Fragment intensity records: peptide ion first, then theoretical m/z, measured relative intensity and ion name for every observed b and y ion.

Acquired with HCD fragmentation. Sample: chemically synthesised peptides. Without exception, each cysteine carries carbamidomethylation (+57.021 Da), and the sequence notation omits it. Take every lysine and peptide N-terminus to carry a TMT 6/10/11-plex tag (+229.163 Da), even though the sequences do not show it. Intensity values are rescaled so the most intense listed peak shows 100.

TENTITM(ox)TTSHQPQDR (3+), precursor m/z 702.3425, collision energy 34
• pico m/z 175.119, int. 47 = y(1)
• pico m/z 390.691, int. 13 = y(6)²⁺
• pico m/z 434.207, int. 11 = y(7)²⁺
• pico m/z 484.731, int. 13 = y(8)²⁺
• pico m/z 515.257, int. 100 = y(4)
• pico m/z 535.255, int. 11 = y(9)²⁺
• pico m/z 574.303, int. 12 = b(3)
• pico m/z 643.316, int. 28 = y(5)
• pico m/z 659.296, int. 9 = y(11)²⁺
• pico m/z 675.351, int. 87 = b(4)
• pico m/z 780.375, int. 33 = y(6)
• pico m/z 788.435, int. 42 = b(5)
• pico m/z 795.885, int. 18 = b(12)²⁺
• pico m/z 867.407, int. 24 = y(7)
• pico m/z 889.483, int. 19 = b(6)
• pico m/z 965.954, int. 9 = b(15)²⁺
• pico m/z 968.454, int. 17 = y(8)
• pico m/z 1069.502, int. 16 = y(9)

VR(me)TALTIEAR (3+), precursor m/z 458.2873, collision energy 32
• pico m/z 175.119, int. 36 = y(1)
• pico m/z 246.156, int. 100 = y(2)
• pico m/z 250.181, int. 4 = b(2)²⁺
• pico m/z 300.705, int. 3 = b(3)²⁺
• pico m/z 329.239, int. 5 = b(1)
• pico m/z 375.199, int. 14 = y(3)
• pico m/z 392.766, int. 4 = b(5)²⁺
• pico m/z 437.753, int. 2 = y(8)²⁺
• pico m/z 443.290, int. 24 = b(6)²⁺
• pico m/z 488.283, int. 13 = y(4)
• pico m/z 499.832, int. 18 = b(7)²⁺
• pico m/z 564.353, int. 71 = b(8)²⁺
• pico m/z 589.330, int. 27 = y(5)
• pico m/z 599.871, int. 9 = b(9)²⁺
• pico m/z 702.414, int. 9 = y(6)
• pico m/z 773.452, int. 8 = y(7)
• pico m/z 874.499, int. 4 = y(8)
• pico m/z 885.572, int. 6 = b(6)
• pico m/z 998.656, int. 2 = b(7)

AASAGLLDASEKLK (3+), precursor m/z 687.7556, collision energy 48
• pico m/z 301.207, int. 100 = b(1)
• pico m/z 372.244, int. 53 = b(2)
• pico m/z 376.276, int. 54 = y(1)
• pico m/z 423.812, int. 6 = y(3)²⁺
• pico m/z 459.276, int. 46 = b(3)
• pico m/z 489.360, int. 23 = y(2)
• pico m/z 530.314, int. 29 = b(4)
• pico m/z 531.850, int. 3 = y(5)²⁺
• pico m/z 567.368, int. 8 = y(6)²⁺
• pico m/z 587.335, int. 75 = b(5)
• pico m/z 624.882, int. 1 = y(7)²⁺
• pico m/z 700.419, int. 26 = b(6)
• pico m/z 813.503, int. 6 = b(7)
• pico m/z 845.511, int. 2 = y(12)²⁺
• pico m/z 928.530, int. 19 = b(8)
• pico m/z 999.567, int. 3 = b(9)
• pico m/z 1062.692, int. 2 = y(5)
• pico m/z 1086.599, int. 2 = b(10)
• pico m/z 1133.729, int. 2 = y(6)
• pico m/z 1248.756, int. 1 = y(7)

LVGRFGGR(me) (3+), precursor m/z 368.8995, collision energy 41
• pico m/z 189.135, int. 60 = y(1)
• pico m/z 246.156, int. 11 = y(2)
• pico m/z 303.178, int. 73 = y(3)
• pico m/z 303.677, int. 5 = y(5)²⁺
• pico m/z 328.226, int. 5 = b(4)²⁺
• pico m/z 332.188, int. 11 = y(6)²⁺
• pico m/z 343.254, int. 100 = b(1)
• pico m/z 381.722, int. 19 = y(7)²⁺
• pico m/z 442.323, int. 26 = b(2)
• pico m/z 450.246, int. 50 = y(4)
• pico m/z 499.344, int. 17 = b(3)

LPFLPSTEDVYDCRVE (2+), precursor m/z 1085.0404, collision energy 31
• pico m/z 343.254, int. 100 = b(1)
• pico m/z 403.230, int. 2 = y(3)
• pico m/z 440.307, int. 3 = b(2)
• pico m/z 563.261, int. 53 = y(4)
• pico m/z 587.375, int. 15 = b(3)
• pico m/z 678.288, int. 2 = y(5)
• pico m/z 700.460, int. 31 = b(4)
• pico m/z 735.314, int. 4 = y(12)²⁺
• pico m/z 791.856, int. 2 = y(13)²⁺
• pico m/z 841.351, int. 2 = y(6)
• pico m/z 913.917, int. 6 = y(15)²⁺
• pico m/z 940.419, int. 13 = y(7)
• pico m/z 961.980, int. 4 = b(14)²⁺
• pico m/z 1011.514, int. 2 = b(15)²⁺
• pico m/z 1055.446, int. 2 = y(8)
• pico m/z 1229.661, int. 5 = b(9)
• pico m/z 1328.730, int. 1 = b(10)
• pico m/z 1469.621, int. 11 = y(12)
• pico m/z 1606.820, int. 2 = b(12)
• pico m/z 1826.827, int. 3 = y(15)

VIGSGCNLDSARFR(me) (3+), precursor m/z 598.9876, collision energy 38
• pico m/z 189.135, int. 32 = y(1)
• pico m/z 282.174, int. 3 = y(4)²⁺
• pico m/z 325.690, int. 100 = y(5)²⁺
• pico m/z 329.239, int. 33 = b(1)
• pico m/z 336.203, int. 9 = y(2)
• pico m/z 383.204, int. 5 = y(6)²⁺
• pico m/z 439.746, int. 5 = y(7)²⁺
• pico m/z 442.323, int. 17 = b(2)
• pico m/z 496.767, int. 4 = y(8)²⁺
• pico m/z 499.344, int. 13 = b(3)
• pico m/z 576.783, int. 3 = y(9)²⁺
• pico m/z 586.376, int. 16 = b(4)
• pico m/z 605.293, int. 5 = y(10)²⁺
• pico m/z 643.398, int. 25 = b(5)
• pico m/z 648.809, int. 4 = y(11)²⁺
• pico m/z 650.373, int. 16 = y(5)
• pico m/z 677.320, int. 25 = y(12)²⁺
• pico m/z 730.380, int. 14 = b(12)²⁺
• pico m/z 733.862, int. 45 = y(13)²⁺
• pico m/z 765.400, int. 6 = y(6)
• pico m/z 803.428, int. 17 = b(6)
• pico m/z 803.914, int. 5 = b(13)²⁺
• pico m/z 917.471, int. 18 = b(7)
• pico m/z 1030.555, int. 2 = b(8)
• pico m/z 1145.582, int. 12 = b(9)

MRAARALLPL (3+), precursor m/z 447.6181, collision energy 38
• pico m/z 132.102, int. 1 = y(1)
• pico m/z 229.155, int. 100 = y(2)
• pico m/z 259.160, int. 10 = b(2)²⁺
• pico m/z 330.197, int. 2 = b(4)²⁺
• pico m/z 342.239, int. 2 = y(3)
• pico m/z 361.211, int. 3 = b(1)
• pico m/z 408.247, int. 16 = b(5)²⁺
• pico m/z 443.766, int. 20 = b(6)²⁺
• pico m/z 500.308, int. 41 = b(7)²⁺
• pico m/z 556.850, int. 21 = b(8)²⁺
• pico m/z 753.498, int. 1 = y(7)
• pico m/z 824.535, int. 3 = y(8)
• pico m/z 999.608, int. 1 = b(7)

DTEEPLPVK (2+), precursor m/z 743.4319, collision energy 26
• pico m/z 345.197, int. 27 = b(1)
• pico m/z 376.276, int. 38 = y(1)
• pico m/z 446.245, int. 5 = b(2)
• pico m/z 572.397, int. 86 = y(3)
• pico m/z 575.287, int. 41 = b(3)
• pico m/z 704.330, int. 94 = b(4)
• pico m/z 782.534, int. 100 = y(5)
• pico m/z 911.576, int. 23 = y(6)
• pico m/z 914.467, int. 56 = b(6)
• pico m/z 1040.619, int. 5 = y(7)
• pico m/z 1110.588, int. 20 = b(8)
• pico m/z 1141.667, int. 18 = y(8)

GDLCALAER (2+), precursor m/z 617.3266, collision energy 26
• pico m/z 175.119, int. 100 = y(1)
• pico m/z 287.192, int. 5 = b(1)
• pico m/z 304.162, int. 4 = y(2)
• pico m/z 375.199, int. 4 = y(3)
• pico m/z 402.219, int. 71 = b(2)
• pico m/z 488.283, int. 5 = y(4)
• pico m/z 515.303, int. 11 = b(3)
• pico m/z 559.320, int. 7 = y(5)
• pico m/z 675.333, int. 19 = b(4)
• pico m/z 719.350, int. 11 = y(6)
• pico m/z 746.370, int. 59 = b(5)
• pico m/z 832.435, int. 67 = y(7)
• pico m/z 859.455, int. 46 = b(6)
• pico m/z 930.492, int. 38 = b(7)
• pico m/z 947.461, int. 7 = y(8)
• pico m/z 1059.534, int. 58 = b(8)

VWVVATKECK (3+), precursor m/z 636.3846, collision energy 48
• pico m/z 329.239, int. 100 = b(1)
• pico m/z 376.276, int. 24 = y(1)
• pico m/z 511.807, int. 2 = y(4)²⁺
• pico m/z 515.318, int. 54 = b(2)
• pico m/z 536.306, int. 23 = y(2)
• pico m/z 562.331, int. 4 = y(5)²⁺
• pico m/z 597.849, int. 4 = y(6)²⁺
• pico m/z 614.386, int. 33 = b(3)
• pico m/z 665.349, int. 11 = y(3)
• pico m/z 696.918, int. 1 = y(8)²⁺
• pico m/z 713.455, int. 14 = b(4)
• pico m/z 784.492, int. 6 = b(5)
• pico m/z 885.540, int. 1 = b(6)
• pico m/z 1022.607, int. 2 = y(4)
• pico m/z 1123.655, int. 2 = y(5)
• pico m/z 1194.692, int. 3 = y(6)
• pico m/z 1293.760, int. 1 = y(7)

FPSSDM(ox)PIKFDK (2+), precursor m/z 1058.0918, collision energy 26
• pico m/z 376.276, int. 84 = y(1)
• pico m/z 377.239, int. 65 = b(1)
• pico m/z 474.291, int. 4 = b(2)
• pico m/z 491.303, int. 7 = y(2)
• pico m/z 561.323, int. 4 = b(3)
• pico m/z 603.387, int. 3 = y(6)²⁺
• pico m/z 638.371, int. 8 = y(3)
• pico m/z 648.355, int. 4 = b(4)
• pico m/z 676.904, int. 31 = y(7)²⁺
• pico m/z 739.410, int. 6 = b(9)²⁺
• pico m/z 763.382, int. 78 = b(5)
• pico m/z 812.944, int. 2 = b(10)²⁺
• pico m/z 869.976, int. 82 = y(11)²⁺
• pico m/z 870.458, int. 100 = b(11)²⁺
• pico m/z 910.418, int. 11 = b(6)
• pico m/z 995.629, int. 11 = y(4)
• pico m/z 1120.555, int. 6 = b(8)
• pico m/z 1205.766, int. 16 = y(6)
• pico m/z 1352.801, int. 37 = y(7)
• pico m/z 1467.828, int. 2 = y(8)
• pico m/z 1477.812, int. 4 = b(9)
• pico m/z 1554.860, int. 2 = y(9)
• pico m/z 1624.881, int. 2 = b(10)
• pico m/z 1738.945, int. 24 = y(11)
• pico m/z 1739.908, int. 34 = b(11)

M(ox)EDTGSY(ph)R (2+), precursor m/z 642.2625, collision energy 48
• pico m/z 175.119, int. 84 = y(1)
• pico m/z 377.206, int. 3 = b(1)
• pico m/z 418.149, int. 15 = y(2)
• pico m/z 505.181, int. 5 = y(3)
• pico m/z 562.202, int. 46 = y(4)
• pico m/z 663.250, int. 100 = y(5)
• pico m/z 778.277, int. 15 = y(6)
• pico m/z 907.319, int. 10 = y(7)

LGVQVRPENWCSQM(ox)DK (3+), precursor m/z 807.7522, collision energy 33
• pico m/z 343.254, int. 30 = b(1)
• pico m/z 376.276, int. 100 = y(1)
• pico m/z 400.276, int. 11 = b(2)
• pico m/z 441.790, int. 26 = b(6)²⁺
• pico m/z 491.303, int. 15 = y(2)
• pico m/z 499.344, int. 16 = b(3)
• pico m/z 554.837, int. 22 = b(8)²⁺
• pico m/z 611.859, int. 6 = b(9)²⁺
• pico m/z 627.403, int. 19 = b(4)
• pico m/z 638.338, int. 8 = y(3)
• pico m/z 704.899, int. 6 = b(10)²⁺
• pico m/z 770.342, int. 2 = y(10)²⁺
• pico m/z 784.914, int. 10 = b(11)²⁺
• pico m/z 828.430, int. 7 = b(12)²⁺
• pico m/z 853.429, int. 6 = y(5)
• pico m/z 882.572, int. 5 = b(6)
• pico m/z 892.459, int. 8 = b(13)²⁺
• pico m/z 965.977, int. 4 = b(14)²⁺
• pico m/z 1013.459, int. 3 = y(6)
• pico m/z 1023.490, int. 11 = b(15)²⁺
• pico m/z 1040.001, int. 4 = y(15)²⁺